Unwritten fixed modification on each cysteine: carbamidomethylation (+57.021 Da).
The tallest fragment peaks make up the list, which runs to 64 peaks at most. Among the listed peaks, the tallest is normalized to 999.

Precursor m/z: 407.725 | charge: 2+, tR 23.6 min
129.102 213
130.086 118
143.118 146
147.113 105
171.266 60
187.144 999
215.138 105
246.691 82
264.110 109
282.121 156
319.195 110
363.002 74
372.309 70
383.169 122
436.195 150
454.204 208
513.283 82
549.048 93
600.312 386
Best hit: TLSGHTAK
Chance of being right: 0.98
Mods: none
Cleavages seen: 4 of 7
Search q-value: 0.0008
Protein match: Gem-associated protein 5 (GEMIN5, Q8TEQ6)
Protein positions: 634-641
Taxon: Homo sapiens
Precursor neutral mass: 813.435 Da
Explained peaks:
| m/z | ion |
|---|---|
| 147.113 | y(1) |
| 319.195 | y(3) |
| 513.283 | y(5) |
| 600.312 | y(6) |
| 215.138 | b(2) |
| 129.102 | y(1)-H2O |
| 130.086 | y(1)-NH3 |
| 187.144 | a(2) |
| 264.110 | internal SGH-H2O |
| 282.121 | internal SGH |
| 383.169 | internal SGHT |

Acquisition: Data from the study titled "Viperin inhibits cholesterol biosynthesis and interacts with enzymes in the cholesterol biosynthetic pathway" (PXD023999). The sample comes from Homo sapiens. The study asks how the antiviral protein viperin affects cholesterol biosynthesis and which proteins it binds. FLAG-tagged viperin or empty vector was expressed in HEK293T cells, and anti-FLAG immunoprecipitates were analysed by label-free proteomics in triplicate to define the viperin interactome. Recorded for this sample: strain: HEK293T; material: cells; genotype: 3x-FLAG-viperin overexpression; treatment: anti-FLAG pull-down; extract: anti-FLAG immunoprecipitation. The proteins were cleaved with trypsin. Mass spectrometer Orbitrap Fusion, fragmentation HCD.